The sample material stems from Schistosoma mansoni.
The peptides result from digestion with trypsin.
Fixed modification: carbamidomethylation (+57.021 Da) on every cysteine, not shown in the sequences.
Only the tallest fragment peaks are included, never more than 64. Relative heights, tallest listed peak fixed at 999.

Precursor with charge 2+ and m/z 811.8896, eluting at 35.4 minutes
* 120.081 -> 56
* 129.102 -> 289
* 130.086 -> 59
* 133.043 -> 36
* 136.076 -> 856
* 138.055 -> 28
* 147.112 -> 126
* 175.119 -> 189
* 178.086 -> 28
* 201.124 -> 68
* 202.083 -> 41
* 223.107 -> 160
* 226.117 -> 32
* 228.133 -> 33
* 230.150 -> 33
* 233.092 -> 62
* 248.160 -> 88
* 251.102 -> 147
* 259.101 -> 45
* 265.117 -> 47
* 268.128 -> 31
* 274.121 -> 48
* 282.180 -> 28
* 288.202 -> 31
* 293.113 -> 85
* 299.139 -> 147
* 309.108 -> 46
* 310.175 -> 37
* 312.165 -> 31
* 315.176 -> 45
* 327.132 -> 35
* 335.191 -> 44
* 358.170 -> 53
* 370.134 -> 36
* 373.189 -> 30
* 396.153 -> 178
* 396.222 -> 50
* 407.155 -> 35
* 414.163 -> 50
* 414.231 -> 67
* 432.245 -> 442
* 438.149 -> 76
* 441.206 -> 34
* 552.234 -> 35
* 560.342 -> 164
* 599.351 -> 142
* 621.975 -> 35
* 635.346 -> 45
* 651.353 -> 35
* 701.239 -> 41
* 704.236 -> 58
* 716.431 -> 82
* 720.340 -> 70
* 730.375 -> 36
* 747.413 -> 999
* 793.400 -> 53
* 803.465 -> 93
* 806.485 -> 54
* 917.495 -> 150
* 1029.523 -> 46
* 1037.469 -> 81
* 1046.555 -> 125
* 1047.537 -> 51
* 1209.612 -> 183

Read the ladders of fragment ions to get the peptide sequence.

Since the precursor at m/z 811.8896 has charge 2+, its neutral mass is 1621.765 Da.

y series, read from the C-terminus, starting from water plus a proton (19.018):
y1 147.112: +128.094 = K
y2 248.160: +101.048 = T
y3 335.191: +87.031 = S
y4 432.245: +97.054 = P
y5 560.342: +128.097 = K
y? 716.431: +156.089 = maybe R, or G + V; order not shown
y? 803.465: +87.034 = S
y? 917.495: +114.030 = N
y? 1046.555: +129.060 = E
y? 1209.612: +163.057 = Y
Last y ion to whole peptide (MH+): 413.16 = a gap, left open

Stepping through the b ions from the N-terminus, beginning from a proton (1.007):
b2 251.102: +250.095 = maybe S + Y; order not shown
b3 414.163: +163.061 = Y

Sequence with mass gaps: [gap 250.095]YYENS[gap 156.089]KPSTK.

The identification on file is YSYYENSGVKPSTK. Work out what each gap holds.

The gap of 250.095 is YS, calculated 250.095.
The gap of 156.089 is GV, calculated 156.090.
Peptide mass: 1621.762 Da (calculated).

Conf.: near certain, 99%
Interpreted peaks: y1 at 147.112, y2 at 248.160, y3 at 335.191, y4 at 432.245, y5 at 560.342, y7 at 716.431, y8 at 803.465, y9 at 917.495, y10 at 1046.555, y11 at 1209.612, b2 at 251.102, b3 at 414.163, y1-H2O at 129.102, y1-NH3 at 130.086, y2-H2O at 230.150, y4-H2O at 414.231, y10-NH3 at 1029.523, b2-H2O at 233.092, b3-H2O at 396.153, a2 at 223.107, int(NS) at 202.083, int(NSG) at 259.101, int(YE-CO) at 265.117, int(YE) at 293.113, int(YY-CO) at 299.139, int(YY) at 327.132, int(NSGV) at 358.170, int(YEN) at 407.155, Imm-Y at 136.076